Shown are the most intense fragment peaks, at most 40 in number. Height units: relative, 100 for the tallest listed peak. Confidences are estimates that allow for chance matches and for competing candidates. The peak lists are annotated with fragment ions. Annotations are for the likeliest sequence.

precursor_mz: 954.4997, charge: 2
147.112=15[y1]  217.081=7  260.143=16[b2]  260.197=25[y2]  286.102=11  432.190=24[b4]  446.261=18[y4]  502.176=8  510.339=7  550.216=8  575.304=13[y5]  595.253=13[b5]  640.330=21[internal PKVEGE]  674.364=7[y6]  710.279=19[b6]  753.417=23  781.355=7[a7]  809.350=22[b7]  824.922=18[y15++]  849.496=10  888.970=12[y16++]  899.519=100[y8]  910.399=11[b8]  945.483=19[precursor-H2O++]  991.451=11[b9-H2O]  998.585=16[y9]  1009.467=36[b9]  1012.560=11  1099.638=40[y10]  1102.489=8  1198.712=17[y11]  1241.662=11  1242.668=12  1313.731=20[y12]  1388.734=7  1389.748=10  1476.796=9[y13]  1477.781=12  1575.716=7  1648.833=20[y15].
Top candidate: MKGDYDVTVPKVEGEIK
Probability correct: 90%
Modifications: none | Theoretical neutral mass: 1906.9710 Da | Share of listed intensity explained: 78% | Cleavages seen: 13 of 16 | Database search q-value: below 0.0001 | Organism: Homo sapiens | Neutral mass: 1906.985 Da | Residues the ladder does not order: G3-D4, P10-K11, G14-E15

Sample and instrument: Species listed for the study: Homo sapiens and Mus musculus. Digest: trypsin. The mass spectrometer used for acquisition was Q Exactive.